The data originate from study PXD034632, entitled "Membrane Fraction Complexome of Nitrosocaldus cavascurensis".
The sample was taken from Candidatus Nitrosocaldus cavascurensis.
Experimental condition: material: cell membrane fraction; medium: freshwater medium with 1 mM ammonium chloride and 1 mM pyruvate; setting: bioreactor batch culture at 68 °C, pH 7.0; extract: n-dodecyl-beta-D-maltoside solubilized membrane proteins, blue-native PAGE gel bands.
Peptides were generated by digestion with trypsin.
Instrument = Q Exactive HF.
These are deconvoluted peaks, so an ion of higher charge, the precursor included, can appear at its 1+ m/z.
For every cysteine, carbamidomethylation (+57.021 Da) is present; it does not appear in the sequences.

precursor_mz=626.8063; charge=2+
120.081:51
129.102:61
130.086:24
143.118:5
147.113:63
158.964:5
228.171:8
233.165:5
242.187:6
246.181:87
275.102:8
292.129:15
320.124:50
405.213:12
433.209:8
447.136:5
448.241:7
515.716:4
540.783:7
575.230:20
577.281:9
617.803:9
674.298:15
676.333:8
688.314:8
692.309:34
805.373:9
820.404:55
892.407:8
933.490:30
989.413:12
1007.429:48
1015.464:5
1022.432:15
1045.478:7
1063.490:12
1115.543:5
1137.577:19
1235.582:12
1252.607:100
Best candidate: N[Deamidated]GFIKDESDVK
Assignment confidence: 99%
Monoisotopic mass: 1251.5983 Da
Precursor error: -0.2 ppm
Bonds covered: 10 of 10
Precursor neutral mass: 1251.598 Da
Interpreted peaks:
* 1252.607 = parent
* 246.181 = y2
* 147.113 = y1
* 129.102 = y1-H2O
* 820.404 = y7
* 120.081 = immonium F
* 320.124 = b3
* 1007.429 = b9
* 692.309 = y6
* 933.490 = y8
* 130.086 = y1-NH3
* 1137.577 = y10
* 674.298 = y6-H2O
* 292.129 = a3
* 405.213 = a4
* 989.413 = b9-H2O
* 577.281 = y5
* 805.373 = b7
* 617.803 = parent-H2O 2+
* 676.333 = b6
* 892.407 = b8
* 433.209 = b4
* 228.171 = y2-H2O
* 448.241 = y4
* 540.783 = y9 2+
* 242.187 = int. IK
* 447.136 = int. DESD